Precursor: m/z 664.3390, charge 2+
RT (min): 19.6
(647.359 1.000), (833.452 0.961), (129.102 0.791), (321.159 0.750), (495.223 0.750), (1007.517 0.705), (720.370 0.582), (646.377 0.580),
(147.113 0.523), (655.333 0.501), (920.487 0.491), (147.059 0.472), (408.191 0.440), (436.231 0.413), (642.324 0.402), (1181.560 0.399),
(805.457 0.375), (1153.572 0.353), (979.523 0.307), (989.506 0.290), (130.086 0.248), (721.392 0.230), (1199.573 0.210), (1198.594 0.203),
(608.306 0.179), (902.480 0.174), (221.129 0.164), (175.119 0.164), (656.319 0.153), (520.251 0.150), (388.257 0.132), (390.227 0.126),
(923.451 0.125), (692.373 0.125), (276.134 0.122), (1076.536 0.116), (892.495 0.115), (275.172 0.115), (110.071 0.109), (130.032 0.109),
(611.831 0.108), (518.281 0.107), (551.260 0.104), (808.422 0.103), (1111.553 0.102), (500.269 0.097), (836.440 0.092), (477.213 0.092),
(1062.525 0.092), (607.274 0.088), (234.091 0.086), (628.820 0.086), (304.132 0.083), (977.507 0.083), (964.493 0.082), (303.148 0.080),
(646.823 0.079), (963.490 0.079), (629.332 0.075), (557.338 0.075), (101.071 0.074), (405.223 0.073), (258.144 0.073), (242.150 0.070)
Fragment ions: y1 +K 147.113, y2 +C(pam) 321.159, y3 +S 408.191, y4 +S 495.223, y5 +I 608.306, y6 +L 721.392, y7 +S 808.422, y8 +D 923.451, b3 +TFR 405.223, b4 +D 520.251, b6 +SL 720.370, b7 +I 833.452, b8 +S 920.487, b9 +S 1007.517, b10 +C(pam) 1181.560, y1-H2O 129.102, y1-NH3 130.086, y2-H2O 303.148, y2-NH3 304.132, y4-H2O 477.213, y9-NH3 1062.525, b8-H2O 902.480, b9-H2O 989.506, a2 221.129, a6 692.373, a7 805.457, a9 979.523, a10 1153.572, precursor-H2O²⁺ 655.333
Leading candidate: TFRDSLISSC(pam)K (probable)
Mods: propionamide on C10 | Elemental formula: C56H94N16O19S | Error: +2.5 ppm | Bond coverage: 8 of 10 | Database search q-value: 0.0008 | Protein match: Uncharacterized protein (Amuc_1100, B2UR41) | Position in protein: 109-119 | Precursor neutral mass: 1326.663 Da | Stretches of unproven order: T1-R3

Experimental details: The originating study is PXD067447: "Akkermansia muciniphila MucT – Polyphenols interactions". Sample organism: Akkermansia muciniphila ATCC BAA-835. The sample: strain: MucT (ATCC BAA-835); material: cells; medium: basal medium; treatment: vehicle control; time: 21 h. The protease here was trypsin. The mass spectrometer used was Orbitrap Exploris 480, with HCD as the fragmentation method.